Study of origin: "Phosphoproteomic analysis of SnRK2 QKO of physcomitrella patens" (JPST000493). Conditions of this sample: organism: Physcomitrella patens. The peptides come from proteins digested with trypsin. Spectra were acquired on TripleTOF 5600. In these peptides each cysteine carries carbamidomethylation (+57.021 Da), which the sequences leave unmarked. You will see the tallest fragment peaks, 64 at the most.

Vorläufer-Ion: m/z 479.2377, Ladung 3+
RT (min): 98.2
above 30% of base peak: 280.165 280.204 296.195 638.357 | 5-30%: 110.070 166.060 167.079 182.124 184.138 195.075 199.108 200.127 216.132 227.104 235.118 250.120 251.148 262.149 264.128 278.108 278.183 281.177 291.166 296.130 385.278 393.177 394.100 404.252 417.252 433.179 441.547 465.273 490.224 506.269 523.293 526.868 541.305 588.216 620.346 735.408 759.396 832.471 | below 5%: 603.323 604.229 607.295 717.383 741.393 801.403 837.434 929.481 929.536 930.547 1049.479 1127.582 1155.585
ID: IPES(+79.97)PPPPHLGSK
Confidence: almost certain, 99%
Mods: phosphorylation on S4
Chemical formula: C62H99N16O21P
Precursor mass error: +0.3 ppm
Intensity explained: 26%
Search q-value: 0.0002
Measured neutral mass: 1434.691 Da
Order not shown by the fragments: I1-S4, G11-K13
Matched peaks: 110.07 is imm H, 216.13 is y2-H2O, 262.15 is y5-H2O++, 291.17 is y3, 394.10 is int PES(+79.97), 404.25 is y4, 506.27 is b5-H3PO4, 523.29 is y5-H2O, 541.31 is y5, 603.32 is b6-H3PO4, 604.23 is b5, 620.35 is y6-H2O, 638.36 is y6, 735.41 is y7, 832.47 is y8, 929.54 is y9, 1127.58 is y11-H3PO4